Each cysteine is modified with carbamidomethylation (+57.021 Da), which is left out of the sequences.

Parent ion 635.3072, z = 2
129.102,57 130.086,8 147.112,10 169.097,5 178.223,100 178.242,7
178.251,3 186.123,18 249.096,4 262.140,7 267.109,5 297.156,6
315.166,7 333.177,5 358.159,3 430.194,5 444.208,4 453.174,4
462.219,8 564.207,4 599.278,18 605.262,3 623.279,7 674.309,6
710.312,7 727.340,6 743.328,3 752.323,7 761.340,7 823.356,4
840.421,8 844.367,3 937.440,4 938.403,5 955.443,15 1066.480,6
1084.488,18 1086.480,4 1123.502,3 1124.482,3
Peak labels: [(129.102, "y1-H2O"), (130.086, "y1-NH3"), (147.112, "y1"), (169.097, "b2-NH3"), (186.123, "b2"), (262.140, "y2"), (267.109, "internal-HE"), (297.156, "b3-H2O"), (315.166, "b3"), (333.177, "y3"), (358.159, "internal-EDI"), (430.194, "b4"), (444.208, "y4-H2O"), (453.174, "internal-HEAD"), (462.219, "y4"), (599.278, "y5"), (710.312, "y6-NH3"), (727.340, "y6"), (840.421, "y7"), (937.440, "b8"), (955.443, "y8"), (1066.480, "y9-H2O"), (1084.488, "y9"), (1123.502, "b10")]
Proposed sequence: GKEDIQHEADK (prob. 99%)
Modified residues: none; Chemical formula: C52H84N16O21; Error: +0.1 ppm; Intensity explained: 58%; Measured neutral mass: 1268.600 Da; Stretches of unproven order: G1-K2

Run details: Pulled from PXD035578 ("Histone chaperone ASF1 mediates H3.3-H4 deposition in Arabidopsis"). Source species: Arabidopsis thaliana. Experimental condition: strain: Col-0; method: IP-MS, 140 min gradient, Orbitrap. The protease used was trypsin. Note that fragmentation was by HCD.